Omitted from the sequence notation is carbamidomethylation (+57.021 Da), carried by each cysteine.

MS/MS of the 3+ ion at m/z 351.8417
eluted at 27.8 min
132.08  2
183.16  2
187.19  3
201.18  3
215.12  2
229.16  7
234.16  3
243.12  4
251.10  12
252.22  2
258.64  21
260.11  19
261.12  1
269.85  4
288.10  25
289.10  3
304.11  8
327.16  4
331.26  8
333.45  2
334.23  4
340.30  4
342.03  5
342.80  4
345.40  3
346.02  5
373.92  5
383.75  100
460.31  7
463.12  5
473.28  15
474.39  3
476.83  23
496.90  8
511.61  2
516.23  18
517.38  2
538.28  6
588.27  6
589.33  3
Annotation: 304.11: y2 | 516.23: y4 | 258.64: y4++ | 327.16: y5++ | 383.75: y6++ | 476.83: y7++ | 288.10: b2 | 538.28: b4 | 260.11: a2 | 517.38: y4 M+1
Peptide candidates:
- TWIHPDER (very high)
Modified residues: none; Calculated mass: 1052.5039 Da; Precursor mass error: -0.6 ppm; Matched intensity: 63%; Bonds covered: 5 of 7; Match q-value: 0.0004; Source protein: 2-succinyl-5-enolpyruvyl-6-hydroxy-3-cyclohexene-1-carboxylate synthase (menD, A6QFQ3); Position in protein: 50-57; Protein's organism: Staphylococcus aureus; Order taken from the database: P5-D6, E7-R8

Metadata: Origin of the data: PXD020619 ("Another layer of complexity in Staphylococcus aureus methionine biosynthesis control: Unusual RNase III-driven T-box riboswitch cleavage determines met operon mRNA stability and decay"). Organism: Staphylococcus aureus subsp. aureus str. Newman. Sample details: strain: Newman; material: cells; medium: chemically defined medium without methionine; treatment: methionine addition after methionine deprivation; dose: 10 mM methionine; time: 240 min after methionine addition; method: Orbitrap Elite, label-free. Protein digestion was performed with trypsin. The spectra were recorded with CID fragmentation. Fragment m/z values are accurate only to about 0.5.